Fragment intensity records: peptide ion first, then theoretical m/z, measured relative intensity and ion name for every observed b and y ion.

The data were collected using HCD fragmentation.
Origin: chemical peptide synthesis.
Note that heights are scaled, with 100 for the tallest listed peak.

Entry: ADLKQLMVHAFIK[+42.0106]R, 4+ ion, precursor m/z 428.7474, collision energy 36
(175.119 19) (y_1)
(187.071 8) (b_2)
(300.155 1) (b_3)
(345.224 15) (y_2)
(407.240 43) (y_6^2)
(428.250 4) (b_4)
(456.774 6) (y_7^2)
(458.309 21) (y_3)
(471.611 2) (y_11^3)
(522.295 6) (y_8^2)
(556.309 7) (b_5)
(578.837 5) (y_9^2)
(605.377 58) (y_4)
(642.866 3) (y_10^2)
(669.393 2) (b_6)
(676.414 100) (y_5)
(706.913 3) (y_11^2)
(813.473 46) (y_6)
(912.541 16) (y_7)
(1043.582 13) (y_8)
(1156.666 5) (y_9)

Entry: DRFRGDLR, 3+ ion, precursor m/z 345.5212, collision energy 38
(175.119 32) (y_1)
(272.135 16) (b_2)
(288.156 4) (b_4^2)
(288.203 100) (y_2)
(316.667 14) (b_5^2)
(374.180 35) (b_6^2)
(382.214 19) (y_6^2)
(403.230 6) (y_3)
(419.204 5) (b_3)
(460.251 12) (y_4)

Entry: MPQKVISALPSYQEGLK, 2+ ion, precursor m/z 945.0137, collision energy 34
(147.113 21) (y_1)
(229.101 13) (b_2)
(260.197 14) (y_2)
(317.218 16) (y_3)
(357.159 30) (b_3)
(446.261 20) (y_4)
(485.254 29) (b_4)
(574.320 19) (y_5)
(584.323 43) (b_5)
(697.407 9) (b_6)
(737.383 11) (y_6)
(824.415 8) (y_7)
(855.476 9) (b_8)
(921.468 100) (y_8)
(968.560 10) (b_9)
(1034.552 15) (y_9)
(1192.621 26) (y_11)
(1305.705 25) (y_12)
(1404.773 8) (y_13)

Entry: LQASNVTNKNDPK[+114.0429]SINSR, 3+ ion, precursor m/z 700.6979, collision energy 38
(175.119 5) (y_1)
(242.150 30) (b_2)
(262.151 4) (y_2)
(313.187 7) (b_3)
(376.194 9) (y_3)
(458.254 20) (y_7^2)
(489.278 6) (y_4)
(514.262 2) (b_5)
(576.310 26) (y_5)
(636.836 4) (y_10^2)
(693.858 3) (y_11^2)
(744.382 5) (y_12^2)
(793.916 2) (y_13^2)
(818.448 8) (y_6)
(894.453 5) (y_15^2)
(915.501 100) (y_7)
(929.972 7) (y_16^2)
(1030.528 12) (y_8)
(1144.571 19) (y_9)
(1272.666 5) (y_10)
(1386.708 6) (y_11)
(1487.756 6) (y_12)

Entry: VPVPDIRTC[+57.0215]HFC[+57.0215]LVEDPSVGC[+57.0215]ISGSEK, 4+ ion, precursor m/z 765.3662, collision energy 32
(147.113 4) (y_1)
(197.128 30) (b_2)
(276.155 2) (y_2)
(296.197 10) (b_3)
(363.187 5) (y_3)
(390.681 3) (y_7^2)
(419.192 2) (y_8^2)
(420.209 15) (y_4)
(468.726 3) (y_9^2)
(494.904 3) (b_12^3)
(507.241 38) (y_5)
(532.599 4) (b_13^3)
(560.769 16) (y_11^2)
(588.303 2) (b_10^2)
(608.636 2) (b_15^3)
(620.325 23) (y_6)
(646.978 8) (b_16^3)
(661.837 4) (b_11^2)
(741.853 21) (b_12^2)
(780.356 19) (y_7)
(798.395 28) (b_13^2)
(813.368 2) (y_21^3)
(837.377 100) (y_8)
(847.929 21) (b_14^2)
(880.419 3) (b_23^3)
(912.450 17) (b_15^2)
(936.445 24) (y_9)
(969.964 51) (b_16^2)
(971.451 3) (b_26^3)
(1018.490 2) (b_17^2)
(1023.478 14) (y_10)
(1038.540 2) (b_9)
(1062.006 8) (b_18^2)
(1120.530 15) (y_11)
(1140.051 2) (b_20^2)
(1175.599 4) (b_10)
(1235.557 2) (y_12)
(1322.667 3) (b_11)
(1364.600 3) (y_13)
(1431.665 4) (y_25^2)

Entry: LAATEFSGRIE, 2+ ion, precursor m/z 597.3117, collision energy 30
(148.060 3) (y_1)
(185.128 82) (b_2)
(256.166 28) (b_3)
(261.145 2) (y_2)
(357.213 9) (b_4)
(417.246 3) (y_3)
(419.209 2) (y_7^2)
(467.243 6) (b_9^2)
(469.733 6) (y_8^2)
(474.267 22) (y_4)
(486.256 6) (b_5)
(505.251 3) (y_9^2)
(561.299 59) (y_5)
(708.367 100) (y_6)
(837.410 57) (y_7)
(933.479 5) (b_9)
(938.458 68) (y_8)
(1009.495 71) (y_9)
(1080.532 23) (y_10)